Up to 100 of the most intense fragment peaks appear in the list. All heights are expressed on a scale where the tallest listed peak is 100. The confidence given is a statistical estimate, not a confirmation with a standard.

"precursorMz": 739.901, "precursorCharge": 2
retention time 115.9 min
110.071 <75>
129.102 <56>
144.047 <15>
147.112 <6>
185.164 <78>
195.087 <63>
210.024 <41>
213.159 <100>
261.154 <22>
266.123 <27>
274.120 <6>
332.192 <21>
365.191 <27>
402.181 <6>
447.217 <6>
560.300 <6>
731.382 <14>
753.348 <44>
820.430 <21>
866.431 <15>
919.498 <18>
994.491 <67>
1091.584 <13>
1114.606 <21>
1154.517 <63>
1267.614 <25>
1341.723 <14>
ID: HGAVLENVVLDANK
Confidence: firm, 99%
Alternatives: none
Chemical formula: C64H107N19O21 | Calculated monoisotopic mass: 1477.7889 Da | Bond coverage: 10 of 13 | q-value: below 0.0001 | Organism: Pseudomonas putida | Stretches of unproven order: L5-V8
Marked peaks: 110.071: immonium H | 129.102: y_1-H2O | 147.112: y_1 | 195.087: b_2 | 261.154: y_2 | 266.123: b_3 | 332.192: y_3 | 365.191: b_4 | 447.217: y_4 | 560.300: y_5 | 731.382: prec-NH3^2 | 820.430: b_8 | 919.498: b_9 | 1114.606: y_10 | 1341.723: y_13

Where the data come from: Source organism: Pseudomonas putida KT2440. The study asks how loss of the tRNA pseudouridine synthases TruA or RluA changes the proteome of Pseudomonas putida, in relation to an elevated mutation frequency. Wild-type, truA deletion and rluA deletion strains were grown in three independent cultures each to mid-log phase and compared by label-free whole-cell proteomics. The sample: strain: PaW85 (KT2440 isogenic); material: whole cells; genotype: rluA deletion; medium: M9 glucose + casamino acids; time: mid-log phase. enzyme=trypsin. Spectra from LTQ Orbitrap XL.